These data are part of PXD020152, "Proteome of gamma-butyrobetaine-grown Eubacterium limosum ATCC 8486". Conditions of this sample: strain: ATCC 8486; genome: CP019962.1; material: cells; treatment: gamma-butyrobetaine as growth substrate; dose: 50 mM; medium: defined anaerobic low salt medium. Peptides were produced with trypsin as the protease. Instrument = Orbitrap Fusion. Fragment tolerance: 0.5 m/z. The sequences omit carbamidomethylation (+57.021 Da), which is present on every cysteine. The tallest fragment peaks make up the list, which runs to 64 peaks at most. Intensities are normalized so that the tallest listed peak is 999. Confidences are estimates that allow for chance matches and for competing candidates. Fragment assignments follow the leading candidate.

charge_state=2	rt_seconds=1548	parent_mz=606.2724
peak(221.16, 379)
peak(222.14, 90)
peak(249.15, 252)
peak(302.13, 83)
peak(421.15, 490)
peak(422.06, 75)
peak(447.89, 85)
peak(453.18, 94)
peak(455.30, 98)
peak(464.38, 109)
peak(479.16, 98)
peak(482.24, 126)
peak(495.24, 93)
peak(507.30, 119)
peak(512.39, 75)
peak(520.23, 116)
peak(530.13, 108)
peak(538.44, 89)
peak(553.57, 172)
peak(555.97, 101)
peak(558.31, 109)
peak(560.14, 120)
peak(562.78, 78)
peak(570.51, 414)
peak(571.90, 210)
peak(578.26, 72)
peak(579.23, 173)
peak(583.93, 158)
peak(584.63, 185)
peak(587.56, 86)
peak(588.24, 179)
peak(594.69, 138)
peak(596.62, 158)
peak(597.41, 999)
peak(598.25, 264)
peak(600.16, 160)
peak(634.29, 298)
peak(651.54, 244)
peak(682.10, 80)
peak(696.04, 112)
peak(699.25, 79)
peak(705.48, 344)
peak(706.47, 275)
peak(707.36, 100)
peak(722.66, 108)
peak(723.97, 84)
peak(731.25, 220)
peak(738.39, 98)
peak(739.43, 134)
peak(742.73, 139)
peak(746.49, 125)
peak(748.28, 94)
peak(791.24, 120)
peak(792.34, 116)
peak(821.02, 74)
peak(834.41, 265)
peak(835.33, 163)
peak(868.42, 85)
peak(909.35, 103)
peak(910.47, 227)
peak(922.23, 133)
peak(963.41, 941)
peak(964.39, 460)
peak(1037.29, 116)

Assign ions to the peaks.
221.16 = a2; 249.15 = b2; 421.15 = y3; 422.06 = y3 isotope; 479.16 = a4; 482.24 = y8++; 507.30 = b4; 520.23 = y4; 555.97 = y9++; 578.26 = b5; 597.41 = precursor-H2O++; 634.29 = y5; 705.48 = y6; 834.41 = y7; 835.33 = y7 isotope; 963.41 = y8; 964.39 = y8 isotope

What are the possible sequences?
  TFEEANVMDR	0.99

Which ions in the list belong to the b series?
b2, b4 and b5.

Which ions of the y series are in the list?
y3, y4, y5, y6, y7, y8 and y9.

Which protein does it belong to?
V-type ATP synthase beta chain (atpB, A0AAC9QXH6), residues 199 to 208.

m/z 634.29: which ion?
The peak at m/z 634.29 is assigned to y5, which represents the last 5 residues (NVMDR), charge 1+.